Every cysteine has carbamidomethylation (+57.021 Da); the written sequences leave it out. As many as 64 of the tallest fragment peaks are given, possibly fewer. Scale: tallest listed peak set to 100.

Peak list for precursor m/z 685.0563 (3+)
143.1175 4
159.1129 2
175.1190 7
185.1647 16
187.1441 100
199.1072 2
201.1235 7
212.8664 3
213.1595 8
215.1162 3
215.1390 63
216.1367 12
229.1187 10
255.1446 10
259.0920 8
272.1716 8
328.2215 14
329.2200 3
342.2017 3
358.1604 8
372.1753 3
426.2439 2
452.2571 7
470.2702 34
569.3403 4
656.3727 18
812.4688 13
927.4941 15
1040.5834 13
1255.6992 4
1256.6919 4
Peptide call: TLIVEELSKIDGVSVPTPR (99%)
Mods: none | Matched intensity: 90% | Bond coverage: 10 of 18 | Residues the ladder does not order: T1-L2, V4-L7, S8-I10, G12-V13, P16-T17
Peak annotations:
| m/z | ion |
|---|---|
| 175.1190 | y1 |
| 185.1647 | internal IV-CO |
| 187.1441 | a2 |
| 199.1072 | internal PT |
| 201.1235 | internal LS |
| 213.1595 | internal IV |
| 215.1390 | b2 |
| 229.1187 | internal VE |
| 255.1446 | y2-NH3 |
| 259.0920 | internal EE |
| 272.1716 | y2 |
| 328.2215 | b3 |
| 329.2200 | internal LSK |
| 342.2017 | internal IVE |
| 358.1604 | internal VEE |
| 372.1753 | internal EEL |
| 452.2571 | y4-H2O |
| 470.2702 | y4 |
| 569.3403 | y5 |
| 656.3727 | y6 |
| 812.4688 | y8 |
| 927.4941 | y9 |
| 1255.6992 | y12 |
| 1256.6919 | y12 M+1 |

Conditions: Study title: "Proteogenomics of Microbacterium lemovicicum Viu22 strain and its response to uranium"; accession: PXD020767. The sample was sourced from Microbacterium sp. LEw-1055. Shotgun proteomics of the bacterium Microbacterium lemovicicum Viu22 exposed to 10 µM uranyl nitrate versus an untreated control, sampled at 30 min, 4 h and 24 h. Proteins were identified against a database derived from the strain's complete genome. The sample: strain: Viu22. Enzyme used for proteolysis: trypsin. The mass spectrometer was Q Exactive HF.